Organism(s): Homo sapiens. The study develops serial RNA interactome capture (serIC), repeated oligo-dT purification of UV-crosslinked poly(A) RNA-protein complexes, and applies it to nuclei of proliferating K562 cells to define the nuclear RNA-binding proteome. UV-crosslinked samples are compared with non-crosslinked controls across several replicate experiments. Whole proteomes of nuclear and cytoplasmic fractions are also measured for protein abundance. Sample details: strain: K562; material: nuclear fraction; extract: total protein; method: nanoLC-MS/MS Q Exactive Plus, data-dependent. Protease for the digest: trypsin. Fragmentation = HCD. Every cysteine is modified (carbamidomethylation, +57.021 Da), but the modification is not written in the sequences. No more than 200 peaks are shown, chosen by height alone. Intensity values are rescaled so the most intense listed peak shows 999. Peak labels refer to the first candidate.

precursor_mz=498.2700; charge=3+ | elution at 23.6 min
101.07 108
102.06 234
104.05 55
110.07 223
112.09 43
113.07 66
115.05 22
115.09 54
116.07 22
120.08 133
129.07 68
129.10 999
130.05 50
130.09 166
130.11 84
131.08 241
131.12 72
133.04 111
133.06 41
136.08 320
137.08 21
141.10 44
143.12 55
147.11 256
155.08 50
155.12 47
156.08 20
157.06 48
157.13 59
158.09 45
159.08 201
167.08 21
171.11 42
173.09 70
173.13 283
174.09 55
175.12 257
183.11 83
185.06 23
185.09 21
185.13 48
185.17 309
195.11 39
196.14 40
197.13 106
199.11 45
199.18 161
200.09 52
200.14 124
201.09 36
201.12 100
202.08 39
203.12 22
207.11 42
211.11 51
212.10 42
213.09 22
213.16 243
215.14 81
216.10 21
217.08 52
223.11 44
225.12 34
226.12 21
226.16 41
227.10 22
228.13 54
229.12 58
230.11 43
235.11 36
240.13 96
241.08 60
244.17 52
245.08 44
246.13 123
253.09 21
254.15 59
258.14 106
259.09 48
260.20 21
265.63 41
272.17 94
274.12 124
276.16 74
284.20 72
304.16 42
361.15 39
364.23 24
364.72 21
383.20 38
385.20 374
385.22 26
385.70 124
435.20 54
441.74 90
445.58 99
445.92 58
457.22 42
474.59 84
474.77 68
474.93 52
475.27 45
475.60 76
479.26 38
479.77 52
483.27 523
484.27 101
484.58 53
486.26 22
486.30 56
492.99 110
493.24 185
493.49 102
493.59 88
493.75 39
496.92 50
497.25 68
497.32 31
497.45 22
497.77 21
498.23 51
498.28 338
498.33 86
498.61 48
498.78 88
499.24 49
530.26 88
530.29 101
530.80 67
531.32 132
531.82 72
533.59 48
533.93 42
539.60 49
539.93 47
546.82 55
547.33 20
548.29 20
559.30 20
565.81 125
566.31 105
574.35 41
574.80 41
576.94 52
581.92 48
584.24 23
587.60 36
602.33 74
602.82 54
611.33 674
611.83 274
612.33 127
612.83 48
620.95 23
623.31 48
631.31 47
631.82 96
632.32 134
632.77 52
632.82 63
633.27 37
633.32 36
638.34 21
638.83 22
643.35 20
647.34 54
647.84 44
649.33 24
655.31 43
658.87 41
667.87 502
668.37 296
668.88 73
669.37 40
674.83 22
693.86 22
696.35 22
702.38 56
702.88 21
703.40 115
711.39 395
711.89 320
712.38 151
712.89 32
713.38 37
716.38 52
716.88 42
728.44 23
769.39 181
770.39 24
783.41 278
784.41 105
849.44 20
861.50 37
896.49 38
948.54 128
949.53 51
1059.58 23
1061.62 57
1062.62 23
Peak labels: y_1 at 147.11, y_2 at 276.16, y_7 at 861.50, y_8 at 948.54, y_8^2+ at 474.77, y_9 at 1061.62, y_9^2+ at 531.32, y_10^2+ at 611.33, y_11^2+ at 667.87, y_11^3+ at 445.58, y_12^2+ at 711.39, y_12^3+ at 474.59, b_2 at 159.08, y_1-H2O at 129.10, y_1-NH3 at 130.09, y_2-H2O at 258.14, y_4-H2O at 486.26, y_10-H2O^2+ at 602.33, y_11-H2O^2+ at 658.87, y_12-H2O^2+ at 702.38, b_3-H2O at 254.15, a_2 at 131.08, a_3 at 244.17, p^3+ at 498.28, internal SLC at 361.15, immonium E at 102.06, immonium C(cam) at 133.04, y_1-H2O isotope at 130.11, y_11^3+ isotope at 445.92, y_12^3+ isotope at 474.93, y_8^2+ isotope at 475.27, p^3+ isotope at 498.61, y_9^2+ isotope at 531.82, y_10^2+ isotope at 611.83, y_10^2+ 2nd isotope at 612.33, y_10^2+ 3rd isotope at 612.83, y_11^2+ isotope at 668.37, y_11^2+ 2nd isotope at 668.88, y_11^2+ 3rd isotope at 669.37, y_12-H2O^2+ isotope at 702.88, y_12^2+ isotope at 711.89, y_8 isotope at 949.53, y_9 isotope at 1062.62
Hits:
1. ASLCISTKKEVEK (0.90)
Calculated monoisotopic mass: 1491.7967 Da | Precursor error: -5.7 ppm | Bonds covered: 8 of 12 | Protein's organism: Homo sapiens | Observed mass: 1491.788 Da | Stretches of unproven order: T7-V11